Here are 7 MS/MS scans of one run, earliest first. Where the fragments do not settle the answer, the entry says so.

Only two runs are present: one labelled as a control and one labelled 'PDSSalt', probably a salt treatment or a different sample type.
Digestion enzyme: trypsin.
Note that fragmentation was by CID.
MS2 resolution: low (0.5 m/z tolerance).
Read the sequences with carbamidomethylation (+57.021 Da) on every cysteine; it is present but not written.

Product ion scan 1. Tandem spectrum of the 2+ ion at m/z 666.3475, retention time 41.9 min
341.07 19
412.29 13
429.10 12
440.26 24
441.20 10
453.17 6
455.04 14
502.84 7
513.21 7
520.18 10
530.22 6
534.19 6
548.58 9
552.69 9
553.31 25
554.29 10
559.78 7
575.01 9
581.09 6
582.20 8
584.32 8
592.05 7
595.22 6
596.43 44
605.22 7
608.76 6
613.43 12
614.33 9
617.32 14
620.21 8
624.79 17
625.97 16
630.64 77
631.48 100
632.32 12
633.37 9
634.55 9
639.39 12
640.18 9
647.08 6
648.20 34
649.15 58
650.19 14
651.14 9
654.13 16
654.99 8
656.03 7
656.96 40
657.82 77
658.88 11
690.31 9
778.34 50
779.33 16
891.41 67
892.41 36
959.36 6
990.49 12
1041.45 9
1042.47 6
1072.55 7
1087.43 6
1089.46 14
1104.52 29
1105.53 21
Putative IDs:
  LINVIEENDGSK isolated at M+1: 99%
Annotation:
  341.07 b3
  412.29 a4
  440.26 b4
  441.20 b4 iso1
  520.18 y5
  553.31 b5
  554.29 b5 iso1
  649.15 y6
  650.19 y6 iso1
  656.96 p-H2O(2+)
  657.82 p-NH3(2+)
  778.34 y7
  779.33 y7 iso1
  891.41 y8
  892.41 y8 iso1
  990.49 y9
  1087.43 y10-NH3
  1104.52 y10
  1105.53 y10 iso1

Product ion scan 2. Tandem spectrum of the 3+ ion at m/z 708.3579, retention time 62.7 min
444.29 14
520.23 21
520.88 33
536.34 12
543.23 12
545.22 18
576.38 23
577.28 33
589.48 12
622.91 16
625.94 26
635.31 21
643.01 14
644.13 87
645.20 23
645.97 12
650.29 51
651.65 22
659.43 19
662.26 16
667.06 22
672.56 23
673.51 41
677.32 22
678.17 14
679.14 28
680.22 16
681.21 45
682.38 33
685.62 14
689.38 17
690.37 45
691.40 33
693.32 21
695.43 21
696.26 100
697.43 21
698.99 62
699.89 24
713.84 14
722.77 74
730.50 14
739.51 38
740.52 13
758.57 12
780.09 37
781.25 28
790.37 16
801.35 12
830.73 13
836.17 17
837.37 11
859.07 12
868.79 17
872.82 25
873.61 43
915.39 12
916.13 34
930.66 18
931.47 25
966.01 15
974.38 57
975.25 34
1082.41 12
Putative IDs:
  SSSDWDPHGLPANITVPLSK isolated at M+2: 70%
  SSSDWDPHGLPAN(deam)ITVPLSK isolated at M+1: 30%
The 1 Da shift has two readings: isotope or deamidation.
Annotation, assuming the first:
  444.29 y4
  543.23 y5
  545.22 b5-H2O
  577.28 y11(2+)
  625.94 b12(2+)
  722.77 y14(2+)
  739.51 b14(2+)
  780.09 y15(2+)
  930.66 y17(2+)
  974.38 y18(2+)
  1082.41 b10

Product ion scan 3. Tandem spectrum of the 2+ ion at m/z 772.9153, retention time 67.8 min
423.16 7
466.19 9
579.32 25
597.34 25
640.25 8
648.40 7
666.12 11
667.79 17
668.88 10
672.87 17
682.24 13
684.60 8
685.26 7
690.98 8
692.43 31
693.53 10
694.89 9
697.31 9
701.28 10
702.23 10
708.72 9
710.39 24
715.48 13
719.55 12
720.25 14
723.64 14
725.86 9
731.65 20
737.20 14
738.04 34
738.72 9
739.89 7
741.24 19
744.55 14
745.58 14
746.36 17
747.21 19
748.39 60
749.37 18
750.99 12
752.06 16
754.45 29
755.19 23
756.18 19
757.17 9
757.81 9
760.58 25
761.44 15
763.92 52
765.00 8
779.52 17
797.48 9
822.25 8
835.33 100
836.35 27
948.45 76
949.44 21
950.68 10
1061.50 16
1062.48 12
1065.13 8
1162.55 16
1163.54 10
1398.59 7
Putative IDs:
  PTLATILSPEVM(ox)EK: 99%
Annotation:
  423.16 y3
  466.19 b5-H2O
  579.32 b6-H2O
  597.34 b6
  692.43 b7-H2O
  693.53 b7-H2O iso1
  710.39 b7
  748.39 y6
  749.37 y6 iso1
  763.92 p-H2O(2+)
  779.52 b8-H2O
  797.48 b8
  835.33 y7
  836.35 y7 iso1
  948.45 y8
  949.44 y8 iso1
  1061.50 y9
  1062.48 y9 iso1
  1162.55 y10
  1163.54 y10 iso1
  1398.59 b13

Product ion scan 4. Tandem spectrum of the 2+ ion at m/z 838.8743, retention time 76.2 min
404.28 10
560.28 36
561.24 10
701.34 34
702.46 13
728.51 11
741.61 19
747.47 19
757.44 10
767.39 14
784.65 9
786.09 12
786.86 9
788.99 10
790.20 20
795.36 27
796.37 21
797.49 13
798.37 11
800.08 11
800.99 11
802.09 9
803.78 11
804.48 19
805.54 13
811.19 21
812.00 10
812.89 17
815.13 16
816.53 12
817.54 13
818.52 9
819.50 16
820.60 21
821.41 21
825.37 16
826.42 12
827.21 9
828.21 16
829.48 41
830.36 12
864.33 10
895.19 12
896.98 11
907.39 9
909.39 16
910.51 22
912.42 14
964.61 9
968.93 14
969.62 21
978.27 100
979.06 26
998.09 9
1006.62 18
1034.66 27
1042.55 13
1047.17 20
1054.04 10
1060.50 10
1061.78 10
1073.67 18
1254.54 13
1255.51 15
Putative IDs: unassigned

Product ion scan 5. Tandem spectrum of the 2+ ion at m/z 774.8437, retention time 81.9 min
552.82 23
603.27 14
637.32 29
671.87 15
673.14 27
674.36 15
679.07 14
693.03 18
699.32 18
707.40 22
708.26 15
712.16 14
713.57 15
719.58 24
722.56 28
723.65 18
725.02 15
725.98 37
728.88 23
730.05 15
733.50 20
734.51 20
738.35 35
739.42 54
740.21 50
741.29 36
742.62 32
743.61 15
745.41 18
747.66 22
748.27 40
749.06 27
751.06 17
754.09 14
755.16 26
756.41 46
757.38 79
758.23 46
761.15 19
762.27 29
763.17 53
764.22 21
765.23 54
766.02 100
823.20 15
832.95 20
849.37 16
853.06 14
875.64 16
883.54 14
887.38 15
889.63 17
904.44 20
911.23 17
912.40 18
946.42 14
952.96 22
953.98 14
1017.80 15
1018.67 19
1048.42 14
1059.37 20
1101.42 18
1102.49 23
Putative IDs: no peptide assigned

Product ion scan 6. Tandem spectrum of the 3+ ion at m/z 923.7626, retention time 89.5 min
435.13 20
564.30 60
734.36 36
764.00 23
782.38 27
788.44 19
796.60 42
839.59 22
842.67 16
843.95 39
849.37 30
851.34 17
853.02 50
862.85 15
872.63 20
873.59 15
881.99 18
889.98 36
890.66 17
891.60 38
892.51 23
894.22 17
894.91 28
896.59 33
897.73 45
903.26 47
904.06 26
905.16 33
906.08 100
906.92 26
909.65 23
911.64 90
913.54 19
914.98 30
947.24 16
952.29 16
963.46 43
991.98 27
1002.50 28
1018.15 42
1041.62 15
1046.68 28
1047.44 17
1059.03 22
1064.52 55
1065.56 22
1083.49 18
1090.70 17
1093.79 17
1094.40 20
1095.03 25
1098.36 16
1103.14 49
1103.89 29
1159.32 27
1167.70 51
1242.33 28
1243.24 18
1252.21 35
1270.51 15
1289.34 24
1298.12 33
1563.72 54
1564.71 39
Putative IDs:
  ETFSWQHYYWYLTNDGIEFLR isolated at M+1: 99%
Annotation:
  435.13 y3
  564.30 y4
  734.36 y6
  764.00 y12(2+)
  796.60 b11(2+)
  843.95 b12-H2O(2+)
  849.37 y7
  853.02 b12(2+)
  903.26 b13(2+)
  963.46 y8
  1018.15 b15(2+)
  1046.68 b16(2+)
  1064.52 y9
  1065.56 y9 iso1
  1103.14 b17(2+)
  1167.70 b18(2+)

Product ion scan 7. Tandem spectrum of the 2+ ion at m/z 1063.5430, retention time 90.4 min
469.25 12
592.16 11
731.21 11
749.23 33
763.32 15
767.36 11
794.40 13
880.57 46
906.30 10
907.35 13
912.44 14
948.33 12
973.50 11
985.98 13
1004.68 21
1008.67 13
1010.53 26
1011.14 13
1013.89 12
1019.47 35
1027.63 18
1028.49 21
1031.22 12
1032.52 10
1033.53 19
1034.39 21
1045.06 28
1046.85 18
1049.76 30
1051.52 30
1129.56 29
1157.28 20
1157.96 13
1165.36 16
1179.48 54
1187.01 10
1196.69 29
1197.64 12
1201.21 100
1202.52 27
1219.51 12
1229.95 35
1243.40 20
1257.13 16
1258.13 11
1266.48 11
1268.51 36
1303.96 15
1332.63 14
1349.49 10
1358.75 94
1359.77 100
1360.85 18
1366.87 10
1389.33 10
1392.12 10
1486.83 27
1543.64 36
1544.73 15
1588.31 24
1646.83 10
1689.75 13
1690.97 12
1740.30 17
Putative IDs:
  DASYTTQPLELLNSLGFQK isolated at M+1: 90%
Annotation:
  592.16 y5
  749.23 b7-H2O
  767.36 b7
  794.40 y14(2+)
  906.30 y8
  1019.47 y9
  1202.52 b11-NH3
  1219.51 b11
  1332.63 b12
  1358.75 y12
  1359.77 y12 iso1
  1486.83 y13
  1646.83 b15